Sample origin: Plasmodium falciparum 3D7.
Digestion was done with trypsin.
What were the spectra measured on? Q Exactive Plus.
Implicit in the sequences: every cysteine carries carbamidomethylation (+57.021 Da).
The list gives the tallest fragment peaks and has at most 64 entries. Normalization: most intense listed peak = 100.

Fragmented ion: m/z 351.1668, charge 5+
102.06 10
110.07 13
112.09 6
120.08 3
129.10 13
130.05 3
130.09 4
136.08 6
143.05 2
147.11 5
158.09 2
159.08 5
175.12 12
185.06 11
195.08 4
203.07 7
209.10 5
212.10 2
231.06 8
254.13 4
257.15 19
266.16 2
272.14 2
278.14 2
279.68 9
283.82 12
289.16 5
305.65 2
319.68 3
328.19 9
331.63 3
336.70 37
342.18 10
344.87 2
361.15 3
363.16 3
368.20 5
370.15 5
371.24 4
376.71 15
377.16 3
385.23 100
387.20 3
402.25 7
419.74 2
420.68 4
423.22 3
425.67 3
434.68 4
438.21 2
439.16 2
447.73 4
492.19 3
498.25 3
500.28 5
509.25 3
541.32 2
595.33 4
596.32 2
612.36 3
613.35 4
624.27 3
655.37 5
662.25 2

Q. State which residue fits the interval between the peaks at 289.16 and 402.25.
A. The step is 113.09; leucine or isoleucine (L/I) has residue mass 113.08 and matches it.

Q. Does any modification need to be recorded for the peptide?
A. No modifications to list.

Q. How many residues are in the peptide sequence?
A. 15 amino acid residues.

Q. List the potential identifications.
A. DDAHKGDEDPNRLNR
Certainty: 0.99

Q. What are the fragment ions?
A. {"y6++": 385.23, "y5++": 336.70, "y6+++": 257.15, "y6-NH3++": 376.71, "immonium H": 110.07, "y1": 175.12, "immonium E": 102.06, "y4++": 279.68, "y5-NH3++": 328.19, "b2": 231.06, "a2": 203.07, "y3": 402.25, "immonium R-NH3": 112.09, "b7++": 370.15, "y2": 289.16, "y5-NH3": 655.37, "internal AH": 209.10, "b8++": 434.68, "internal PNRLN": 595.33, "y8-H2O++": 498.25, "b9++": 492.19, "b8-H2O++": 425.67, "b6": 624.27, "b7-H2O++": 361.15, "y2-NH3": 272.14, "y4-NH3": 541.32, "internal HKGD": 438.21, "b4": 439.16, "y1-NH3": 158.09, "internal PN": 212.10, "internal HK": 266.16}

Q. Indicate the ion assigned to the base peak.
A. m/z 385.23 is due to y6++, that is, the last 6 residues (PNRLNR), charge 2+.